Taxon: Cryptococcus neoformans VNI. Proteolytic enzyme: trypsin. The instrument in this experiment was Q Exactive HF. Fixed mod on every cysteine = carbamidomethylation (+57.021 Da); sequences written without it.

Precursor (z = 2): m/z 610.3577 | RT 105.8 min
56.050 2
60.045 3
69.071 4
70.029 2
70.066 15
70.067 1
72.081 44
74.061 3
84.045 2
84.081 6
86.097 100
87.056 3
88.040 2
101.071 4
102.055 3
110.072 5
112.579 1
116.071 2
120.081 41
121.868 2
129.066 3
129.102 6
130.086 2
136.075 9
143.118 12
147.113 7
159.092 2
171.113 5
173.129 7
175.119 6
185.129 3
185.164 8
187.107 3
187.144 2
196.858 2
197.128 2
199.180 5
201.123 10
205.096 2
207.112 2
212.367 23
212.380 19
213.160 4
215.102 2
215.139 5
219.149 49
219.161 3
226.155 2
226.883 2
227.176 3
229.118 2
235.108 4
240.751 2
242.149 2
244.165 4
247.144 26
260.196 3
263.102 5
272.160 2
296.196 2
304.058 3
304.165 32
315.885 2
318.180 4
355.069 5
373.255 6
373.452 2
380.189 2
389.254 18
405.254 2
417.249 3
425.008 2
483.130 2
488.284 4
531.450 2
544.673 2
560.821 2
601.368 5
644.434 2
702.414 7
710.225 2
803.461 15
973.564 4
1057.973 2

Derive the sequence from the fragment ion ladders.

The neutral mass calculated from the precursor m/z 610.3577 and charge 2+ is 1218.701 Da.

y fragments, read from the C-terminus, starting with one water and one proton (19.018):
y1 175.119: +156.101 = R
y3 373.255: +198.136 = tentatively V + V
y4 488.284: +115.029 = D
y5 601.368: +113.084 = L/I
y6 702.414: +101.046 = T
y7 803.461: +101.047 = T
y9 973.564: +170.103 = a gap that fits A + V, or G + L/I (order open)
From the end of the y ladder to the whole peptide (MH+): 246.14 = a gap that fits F + V (order open)

The b ions, taken from the N-terminus, build up from a proton (1.007):
b2 247.144: +246.137 = a gap that fits F + V (order open)
b3 304.165: +57.021 = G
b4 417.249: +113.084 = L/I

These steps get as far as <gap 246.137>GLTTLD<gap 198.136>R, leaving the gaps open. Leu and Ile weigh the same, so both are written L.

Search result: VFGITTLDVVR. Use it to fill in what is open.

VF weighs 246.137, for the gap of 246.137.
VV weighs 198.137, for the gap of 198.136.
Peptide mass: 1218.697 Da (calculated).

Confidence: very strong
Peaks accounted for:
175.119: y1 +R
373.255: y3 +VV
488.284: y4 +D
601.368: y5 +L
702.414: y6 +T
803.461: y7 +T
973.564: y9 +GI
560.821: y10²⁺ +F
247.144: b2 +VF
304.165: b3 +G
417.249: b4 +I
219.149: a2
389.254: a4
143.118: int(GI-CO)
171.113: int(GI)
187.107: int(DV-CO)
187.144: int(IT-CO)
197.128: int(IT-H2O)
201.123: int(LD-CO)
205.096: int(FG)
215.102: int(DV)
215.139: int(IT)
229.118: int(LD)
272.160: int(GIT)
318.180: int(FGI)
72.081: Imm-V
74.061: Imm-T
86.097: Imm-L/I
88.040: Imm-D
120.081: Imm-F